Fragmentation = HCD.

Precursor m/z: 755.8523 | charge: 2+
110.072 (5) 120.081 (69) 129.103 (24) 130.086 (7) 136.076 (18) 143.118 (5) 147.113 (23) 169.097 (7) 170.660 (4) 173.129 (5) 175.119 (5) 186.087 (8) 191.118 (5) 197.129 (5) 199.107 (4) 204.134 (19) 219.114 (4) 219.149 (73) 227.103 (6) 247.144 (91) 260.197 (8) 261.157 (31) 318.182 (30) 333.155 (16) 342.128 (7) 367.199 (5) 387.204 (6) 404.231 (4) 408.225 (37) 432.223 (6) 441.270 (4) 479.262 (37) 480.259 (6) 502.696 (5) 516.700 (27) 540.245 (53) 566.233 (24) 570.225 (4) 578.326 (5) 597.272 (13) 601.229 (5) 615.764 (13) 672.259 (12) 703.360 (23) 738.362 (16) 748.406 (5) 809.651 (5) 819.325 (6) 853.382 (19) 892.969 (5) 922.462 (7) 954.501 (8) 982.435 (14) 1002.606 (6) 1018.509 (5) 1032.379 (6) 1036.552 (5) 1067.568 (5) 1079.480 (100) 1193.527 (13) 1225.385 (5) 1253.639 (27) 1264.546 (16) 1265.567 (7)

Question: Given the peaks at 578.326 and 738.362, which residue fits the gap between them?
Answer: Observed difference: 160.036. Matching residue: cysteine (C) with carbamidomethylation. Residue mass: 160.031.

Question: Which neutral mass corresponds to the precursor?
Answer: First m/z − 1.00728, then × 2: 1509.690 Da.

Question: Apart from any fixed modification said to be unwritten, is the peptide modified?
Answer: Yes, the peptide is modified: carbamidomethylation on C8.

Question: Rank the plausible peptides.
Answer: VFANPEDC[Carbamidomethyl]VAFGKG
Match confidence: 0.99

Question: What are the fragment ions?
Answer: F immonium (120.081); int AN (186.087); int FA-CO (191.118); int PE-CO (199.107); y2+ (204.134); int FA (219.114); a2+ (219.149); int PE (227.103); b2+ (247.144); y3+ (261.157); b3+ (318.182); int FAN (333.155); int PED (342.128); a4+ (404.231); y4+ (408.225); b4+ (432.223); y5+ (479.262); y10++ (540.245); y6+ (578.326); y11++ (597.272); int PEDC[Carbamidomethyl]V (601.229); y7+ (738.362); y8+ (853.382); y9+ (982.435); y10+ (1079.480); y11+ (1193.527)

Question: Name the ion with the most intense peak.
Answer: m/z 1079.480 is due to y10+, that is, the last 10 residues (PEDCVAFGKG), charge 1+.

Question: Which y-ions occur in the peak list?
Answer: y2, y3, y4, y5, y6, y7, y8, y9, y10 and y11.